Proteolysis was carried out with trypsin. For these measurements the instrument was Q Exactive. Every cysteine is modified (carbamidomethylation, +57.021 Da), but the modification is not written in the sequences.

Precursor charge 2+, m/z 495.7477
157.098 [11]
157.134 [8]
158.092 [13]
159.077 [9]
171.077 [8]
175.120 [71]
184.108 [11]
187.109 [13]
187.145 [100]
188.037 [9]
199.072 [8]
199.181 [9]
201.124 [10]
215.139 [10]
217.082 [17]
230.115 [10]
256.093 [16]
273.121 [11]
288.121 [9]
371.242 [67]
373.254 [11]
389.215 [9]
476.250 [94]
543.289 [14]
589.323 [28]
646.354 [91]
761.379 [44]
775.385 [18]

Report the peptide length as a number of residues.
10 residues in total.

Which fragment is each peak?
158.092 y1-NH3; 159.077 GT internal; 175.120 y1; 187.109 SV internal; 199.072 TD-H2O internal; 201.124 IS internal; 217.082 TD internal; 230.115 b3; 273.121 y2-NH3; 389.215 y3; 476.250 y4; 589.323 y5; 646.354 y6; 761.379 y7

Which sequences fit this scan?
AGTDGISVDR 99%

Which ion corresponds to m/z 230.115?
The annotation at m/z 230.115 is b3, which stands for the first 3 residues (AGT), charge 1+.

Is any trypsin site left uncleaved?
Missed cleavages: none.